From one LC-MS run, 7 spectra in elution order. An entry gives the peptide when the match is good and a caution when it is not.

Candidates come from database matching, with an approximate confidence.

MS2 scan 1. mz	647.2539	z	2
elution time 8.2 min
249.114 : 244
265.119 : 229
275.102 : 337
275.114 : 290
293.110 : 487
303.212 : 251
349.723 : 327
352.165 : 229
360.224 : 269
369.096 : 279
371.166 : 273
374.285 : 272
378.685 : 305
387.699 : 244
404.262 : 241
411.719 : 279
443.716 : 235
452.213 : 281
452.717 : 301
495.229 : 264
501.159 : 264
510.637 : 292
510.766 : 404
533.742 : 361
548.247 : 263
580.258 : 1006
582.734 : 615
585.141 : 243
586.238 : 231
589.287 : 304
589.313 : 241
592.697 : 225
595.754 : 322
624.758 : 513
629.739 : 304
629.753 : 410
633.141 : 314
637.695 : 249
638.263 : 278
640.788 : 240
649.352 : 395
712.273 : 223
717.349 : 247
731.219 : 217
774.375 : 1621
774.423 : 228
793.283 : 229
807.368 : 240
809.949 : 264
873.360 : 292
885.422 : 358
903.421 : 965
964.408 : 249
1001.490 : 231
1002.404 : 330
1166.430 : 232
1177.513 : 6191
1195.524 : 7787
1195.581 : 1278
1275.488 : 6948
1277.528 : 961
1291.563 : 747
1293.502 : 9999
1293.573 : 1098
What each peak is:
m/z 303.212: y2+
m/z 404.262: y3+
m/z 582.734: y9++
m/z 293.110: b2+
m/z 717.349: y6-H3PO4+
m/z 774.375: y7-H3PO4+
m/z 903.421: y8-H3PO4+
m/z 452.213: y8-H3PO4++
m/z 533.742: y9-H3PO4++
m/z 275.102: b2-H2O+
m/z 265.119: a2+
m/z 1293.502: precursor+
m/z 452.717: y8-H3PO4++ iso1
Candidate sequences: {"EYEGS[Phospho]EDTRK": "leaning, 80%", "EYEGSEDT[Phospho]RK": "doubtful, 10%"}
The peaks do not settle the modification site.
Neutral mass: 1292.493 Da

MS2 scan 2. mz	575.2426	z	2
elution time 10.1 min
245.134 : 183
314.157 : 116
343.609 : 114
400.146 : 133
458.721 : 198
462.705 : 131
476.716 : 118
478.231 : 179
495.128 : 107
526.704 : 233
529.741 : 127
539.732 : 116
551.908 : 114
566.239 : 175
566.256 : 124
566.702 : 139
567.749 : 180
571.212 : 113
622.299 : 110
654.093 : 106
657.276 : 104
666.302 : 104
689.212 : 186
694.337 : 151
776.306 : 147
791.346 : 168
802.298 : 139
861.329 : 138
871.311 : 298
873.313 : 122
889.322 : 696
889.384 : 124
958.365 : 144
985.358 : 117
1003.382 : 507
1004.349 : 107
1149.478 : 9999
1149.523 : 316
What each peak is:
m/z 400.146: b2+
m/z 689.212: b4+
m/z 802.298: b5+
m/z 889.322: b6+
m/z 1003.382: b7+
m/z 871.311: b6-H2O+
m/z 985.358: b7-H2O+
m/z 566.239: precursor-H2O++
m/z 1149.478: precursor+
Candidate sequences: {"Y[Phospho]REC[Carbamidomethyl]LSNK": "fairly confident, 90%"}
Chemical formula: C44H73N14O18PS
Bonds covered: 5 of 7
Neutral mass: 1148.471 Da
Residues whose order the peaks leave open: Y1-R2, E3-C4

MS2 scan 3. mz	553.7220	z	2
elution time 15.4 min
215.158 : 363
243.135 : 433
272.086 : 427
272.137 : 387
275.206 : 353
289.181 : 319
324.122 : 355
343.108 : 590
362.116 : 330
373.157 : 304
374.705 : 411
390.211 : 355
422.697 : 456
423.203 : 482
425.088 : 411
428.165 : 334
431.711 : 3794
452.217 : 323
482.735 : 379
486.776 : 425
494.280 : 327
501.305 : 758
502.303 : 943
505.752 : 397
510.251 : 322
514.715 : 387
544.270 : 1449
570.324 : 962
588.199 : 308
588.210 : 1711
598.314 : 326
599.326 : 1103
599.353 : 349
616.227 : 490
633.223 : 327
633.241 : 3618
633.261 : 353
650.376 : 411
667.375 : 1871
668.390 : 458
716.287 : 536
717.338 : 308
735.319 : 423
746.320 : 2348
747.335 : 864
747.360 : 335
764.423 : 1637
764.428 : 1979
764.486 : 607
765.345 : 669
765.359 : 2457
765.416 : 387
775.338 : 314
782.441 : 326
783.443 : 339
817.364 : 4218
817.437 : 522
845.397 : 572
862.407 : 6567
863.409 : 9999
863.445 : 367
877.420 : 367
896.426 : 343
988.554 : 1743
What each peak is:
m/z 390.211: y3+
m/z 633.241: y4+
m/z 746.320: y5+
m/z 817.364: y6+
m/z 272.137: y2-NH3+
m/z 343.108: b3-H2O+
Candidate sequences: {"EC[Carbamidomethyl]AIY[Phospho]TNR": "confident, 99%"}
Chemical formula: C42H68N13O18PS
Bonds covered: 4 of 7
Neutral mass: 1105.429 Da
Residues whose order the peaks leave open: E1-C2, T6-R8

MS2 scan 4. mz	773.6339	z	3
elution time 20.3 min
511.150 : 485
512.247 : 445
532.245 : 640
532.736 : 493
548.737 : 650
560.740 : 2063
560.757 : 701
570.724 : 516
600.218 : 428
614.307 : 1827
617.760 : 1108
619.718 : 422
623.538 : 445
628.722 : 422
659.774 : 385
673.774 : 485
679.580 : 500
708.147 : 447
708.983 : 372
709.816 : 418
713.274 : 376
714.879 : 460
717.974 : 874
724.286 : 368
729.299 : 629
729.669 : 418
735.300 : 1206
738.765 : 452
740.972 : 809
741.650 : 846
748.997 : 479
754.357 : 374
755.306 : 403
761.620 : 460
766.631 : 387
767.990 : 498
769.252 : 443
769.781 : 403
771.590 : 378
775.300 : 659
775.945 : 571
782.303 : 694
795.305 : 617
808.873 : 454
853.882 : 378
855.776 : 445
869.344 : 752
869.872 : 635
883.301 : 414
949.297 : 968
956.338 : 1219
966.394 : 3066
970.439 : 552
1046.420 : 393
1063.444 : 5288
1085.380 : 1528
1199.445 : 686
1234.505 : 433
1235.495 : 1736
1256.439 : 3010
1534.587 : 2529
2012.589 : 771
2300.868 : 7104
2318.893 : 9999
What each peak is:
m/z 782.303: y6+
m/z 869.344: y7+
m/z 966.394: y8+
m/z 1063.444: y9+
m/z 560.740: y10++
m/z 1234.505: y11+
m/z 617.760: y11++
m/z 956.338: b8+
m/z 1085.380: b9+
m/z 1199.445: b10+
m/z 600.218: b10++
m/z 1256.439: b11+
m/z 628.722: b11++
m/z 1046.420: y9-NH3+
m/z 673.774: y12-NH3++
m/z 795.305: y14-H2O++
m/z 619.718: b11-H2O++
m/z 740.972: precursor-H3PO4+++
m/z 2318.893: precursor+
Candidate sequences: {"TEARSS[Phospho]DEENGPPSS[Phospho]PDLDR": "doubtful, 35%", "TEARS[Phospho]SDEENGPPSS[Phospho]PDLDR": "doubtful, 25%", "T[Phospho]EARSSDEENGPPSS[Phospho]PDLDR": "doubtful, 25%"}
The peaks do not settle the modification site.
Neutral mass: 2317.880 Da

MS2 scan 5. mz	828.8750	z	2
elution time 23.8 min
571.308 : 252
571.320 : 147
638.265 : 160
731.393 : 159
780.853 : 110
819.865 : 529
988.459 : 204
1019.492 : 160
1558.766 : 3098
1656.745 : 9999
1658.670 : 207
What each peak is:
m/z 571.308: y5+
m/z 1019.492: y9+
m/z 638.265: b5+
m/z 988.459: b9-H3PO4+
m/z 819.865: precursor-H2O++
m/z 1656.745: precursor+
Candidate sequences: {"RNSVT[Phospho]PLAS[Phospho]PEPTK": "doubtful, 30%", "RNS[Phospho]VTPLAS[Phospho]PEPTK": "doubtful, 25%"}
The peaks do not settle the modification site.
Neutral mass: 1655.735 Da

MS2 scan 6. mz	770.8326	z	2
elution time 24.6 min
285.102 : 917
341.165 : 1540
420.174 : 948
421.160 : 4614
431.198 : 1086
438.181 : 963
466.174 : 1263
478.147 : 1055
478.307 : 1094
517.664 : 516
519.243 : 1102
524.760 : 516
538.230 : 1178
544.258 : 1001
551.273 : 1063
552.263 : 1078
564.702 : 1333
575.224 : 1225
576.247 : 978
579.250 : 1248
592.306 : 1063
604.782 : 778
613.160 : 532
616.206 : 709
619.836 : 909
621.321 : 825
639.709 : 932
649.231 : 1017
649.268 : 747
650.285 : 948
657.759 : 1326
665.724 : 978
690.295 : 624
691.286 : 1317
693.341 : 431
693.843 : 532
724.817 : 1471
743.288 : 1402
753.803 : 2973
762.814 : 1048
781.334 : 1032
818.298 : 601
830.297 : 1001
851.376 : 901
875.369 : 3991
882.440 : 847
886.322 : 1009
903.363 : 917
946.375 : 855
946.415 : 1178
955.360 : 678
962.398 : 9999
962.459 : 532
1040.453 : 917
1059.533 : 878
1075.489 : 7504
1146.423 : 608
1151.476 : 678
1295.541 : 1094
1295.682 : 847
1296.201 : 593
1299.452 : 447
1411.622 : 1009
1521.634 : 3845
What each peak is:
m/z 576.247: y4+
m/z 690.295: y5+
m/z 875.369: y7+
m/z 438.181: y7++
m/z 962.398: y8+
m/z 1075.489: y9+
m/z 466.174: b4+
m/z 579.250: b5+
m/z 851.376: b8+
m/z 285.102: b3-H2O+
m/z 649.268: b6-NH3+
Candidate sequences: {"MNGYISNANY[Phospho]SVK": "fairly confident, 90%"}
Chemical formula: C63H98N17O24PS
Bonds covered: 5 of 12
Neutral mass: 1539.651 Da
Residues whose order the peaks leave open: M1-Y4, N7-A8, Y10-K13

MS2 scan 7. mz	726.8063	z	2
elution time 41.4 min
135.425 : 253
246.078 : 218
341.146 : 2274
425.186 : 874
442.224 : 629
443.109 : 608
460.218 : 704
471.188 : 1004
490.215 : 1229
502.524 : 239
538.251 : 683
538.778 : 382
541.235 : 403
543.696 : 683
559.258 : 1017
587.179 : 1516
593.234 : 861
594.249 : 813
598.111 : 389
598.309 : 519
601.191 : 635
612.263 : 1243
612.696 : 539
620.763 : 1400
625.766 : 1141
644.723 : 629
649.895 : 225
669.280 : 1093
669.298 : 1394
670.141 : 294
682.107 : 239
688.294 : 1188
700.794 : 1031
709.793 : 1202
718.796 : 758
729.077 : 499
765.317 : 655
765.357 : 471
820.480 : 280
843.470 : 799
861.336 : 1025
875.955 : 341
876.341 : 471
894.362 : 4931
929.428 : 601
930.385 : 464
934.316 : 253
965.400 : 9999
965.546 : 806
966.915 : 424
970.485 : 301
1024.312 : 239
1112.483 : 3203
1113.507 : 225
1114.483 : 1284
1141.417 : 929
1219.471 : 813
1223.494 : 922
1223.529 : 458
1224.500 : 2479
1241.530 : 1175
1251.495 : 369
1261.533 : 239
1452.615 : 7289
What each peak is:
m/z 765.317: y5+
m/z 894.362: y6+
m/z 965.400: y7+
m/z 1112.483: y8+
m/z 620.763: y9++
m/z 669.298: y10++
m/z 341.146: b3+
m/z 559.258: b5+
m/z 688.294: b6+
m/z 876.341: y6-H2O+
m/z 1223.494: y9-NH3+
m/z 612.263: y9-NH3++
m/z 471.188: b4-NH3+
m/z 541.235: b5-H2O+
m/z 1141.417: b9-H2O+
m/z 1452.615: precursor+
m/z 601.191: internal EDY[Phospho]I
Candidate sequences: {"DPQFAEDY[Phospho]IFK": "confident, 99%"}
Chemical formula: C65H90N13O23P
Bonds covered: 6 of 10
Neutral mass: 1451.598 Da
Residues whose order the peaks leave open: D7-K11

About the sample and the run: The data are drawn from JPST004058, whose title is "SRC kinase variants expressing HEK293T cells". Sampled organism(s): Homo sapiens. Enzyme used for proteolysis: trypsin.